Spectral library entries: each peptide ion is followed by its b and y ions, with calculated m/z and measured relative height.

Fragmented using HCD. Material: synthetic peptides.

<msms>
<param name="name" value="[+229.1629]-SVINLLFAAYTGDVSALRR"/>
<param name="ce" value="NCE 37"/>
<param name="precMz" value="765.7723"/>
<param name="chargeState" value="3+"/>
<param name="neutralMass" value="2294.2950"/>
<mz_values>175.1190 222.6557 301.6903 317.2022 331.2201 351.2245 416.2707 437.2487 444.3041 487.7725 529.3547 569.3042 602.3733 604.8228 640.3413 643.3976 701.4417 713.8755 756.4817 770.4175 816.4686 869.5658 873.4901 883.9810 940.5231 974.5378 1016.6342 1061.0989 1087.6713 1137.6011 1208.6382 1279.6753 1426.7438 1594.8678</mz_values>
<intensity_values>32 2 6 10 3 52 21 3 3 6 25 7 7 8 5 99 14 6 100 4 2 63 10 4 5 12 13 3 10 11 10 7 5 4</intensity_values>
<label>"y1" "y3 2+" "y5 2+" "b1" "y2" "y6 2+" "b2" "y8 2+" "y3" "y9 2+" "b3" "y10 2+" "y5" "y11 2+" "y12 2+" "b4" "y6" "y13 2+" "b5" "y14 2+" "y7" "b6" "y8" "y16 2+" "y17 2+" "y9" "b7" "b18 2+" "b8" "y10" "y11" "y12" "y13" "b13"</label>
</msms>

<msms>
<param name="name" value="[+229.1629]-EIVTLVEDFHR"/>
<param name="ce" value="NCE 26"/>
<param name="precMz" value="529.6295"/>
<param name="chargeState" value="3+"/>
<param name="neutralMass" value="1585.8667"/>
<mz_values>175.1190 230.1268 287.6403 312.1779 352.1616 359.2128 401.6957 458.2378 459.2463 472.2969 508.7616 571.3653 574.2732 672.4130 703.3158 706.8848 785.4970 802.3842 884.5654 915.4683 1013.6080 1016.5160 1128.6350</mz_values>
<intensity_values>9 5 5 7 13 2 33 11 16 17 10 34 37 69 100 4 68 56 9 11 1 6 3</intensity_values>
<label>"y1" "y3 2+" "y4 2+" "y2" "y5 2+" "b1" "y6 2+" "y7 2+" "y3" "b2" "y8 2+" "b3" "y4" "b4" "y5" "b10 2+" "b5" "y6" "b6" "y7" "b7" "y8" "b8"</label>
</msms>

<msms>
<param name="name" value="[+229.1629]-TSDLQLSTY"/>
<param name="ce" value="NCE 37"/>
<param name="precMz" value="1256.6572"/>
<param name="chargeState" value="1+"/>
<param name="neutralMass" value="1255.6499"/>
<mz_values>331.2179 418.2499 533.2769 646.3609 774.4195 887.5035 974.5356</mz_values>
<intensity_values>9 6 100 30 52 10 5</intensity_values>
<label>"b1" "b2" "b3" "b4" "b5" "b6" "b7"</label>
</msms>